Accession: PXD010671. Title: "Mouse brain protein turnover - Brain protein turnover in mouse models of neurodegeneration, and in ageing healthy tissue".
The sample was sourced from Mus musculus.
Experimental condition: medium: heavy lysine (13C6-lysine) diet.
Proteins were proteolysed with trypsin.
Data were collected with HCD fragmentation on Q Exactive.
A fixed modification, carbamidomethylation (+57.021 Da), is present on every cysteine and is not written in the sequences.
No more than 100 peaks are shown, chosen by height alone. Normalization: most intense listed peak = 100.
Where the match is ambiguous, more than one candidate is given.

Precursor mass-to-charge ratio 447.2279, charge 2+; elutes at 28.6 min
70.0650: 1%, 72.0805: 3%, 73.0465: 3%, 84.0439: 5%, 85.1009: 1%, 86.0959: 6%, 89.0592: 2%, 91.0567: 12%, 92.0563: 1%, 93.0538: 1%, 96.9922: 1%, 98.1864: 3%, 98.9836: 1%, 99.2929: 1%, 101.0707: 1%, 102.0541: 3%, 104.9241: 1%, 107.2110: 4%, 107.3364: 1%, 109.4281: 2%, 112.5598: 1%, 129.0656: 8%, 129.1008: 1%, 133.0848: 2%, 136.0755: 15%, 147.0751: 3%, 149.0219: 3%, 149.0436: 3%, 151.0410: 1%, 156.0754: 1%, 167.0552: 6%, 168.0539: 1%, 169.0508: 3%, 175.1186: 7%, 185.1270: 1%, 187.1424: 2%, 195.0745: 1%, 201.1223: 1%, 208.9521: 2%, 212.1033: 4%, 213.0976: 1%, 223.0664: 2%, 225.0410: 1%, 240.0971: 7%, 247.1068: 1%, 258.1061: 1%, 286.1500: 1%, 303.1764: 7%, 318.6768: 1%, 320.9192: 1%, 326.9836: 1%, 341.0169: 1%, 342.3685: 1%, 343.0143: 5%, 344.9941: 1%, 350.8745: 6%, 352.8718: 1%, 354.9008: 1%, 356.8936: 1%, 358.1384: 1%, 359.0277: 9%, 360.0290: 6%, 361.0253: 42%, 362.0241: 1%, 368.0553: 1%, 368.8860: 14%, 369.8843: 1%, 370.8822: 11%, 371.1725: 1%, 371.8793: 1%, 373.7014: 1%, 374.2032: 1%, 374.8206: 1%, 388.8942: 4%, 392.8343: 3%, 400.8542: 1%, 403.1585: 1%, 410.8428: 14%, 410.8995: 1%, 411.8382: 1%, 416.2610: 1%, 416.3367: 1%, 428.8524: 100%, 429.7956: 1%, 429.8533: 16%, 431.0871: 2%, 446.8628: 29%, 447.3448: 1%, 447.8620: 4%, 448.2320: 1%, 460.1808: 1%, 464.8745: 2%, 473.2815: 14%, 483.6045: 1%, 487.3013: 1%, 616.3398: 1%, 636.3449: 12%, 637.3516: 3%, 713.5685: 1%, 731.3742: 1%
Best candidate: EQYGIQR [0.99]
PTMs: none
Matched intensity: 19%
Bonds covered: 5 of 6
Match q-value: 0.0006
Order not fixed by the main ion series: E1-Q2
Labelled peaks: 84.0439 is Imm-E-H2O, 86.0959 is Imm-L/I, 101.0707 is Imm-Q, 102.0541 is a1, 136.0755 is Imm-Y, 175.1186 is y1, 240.0971 is b2-H2O, 258.1061 is b2, 286.1500 is y2-NH3, 303.1764 is y2, 318.6768 is y5 2+, 403.1585 is b3-H2O, 416.2610 is y3, 460.1808 is b4-H2O, 473.2815 is y4, 636.3449 is y5, 637.3516 is y5 iso1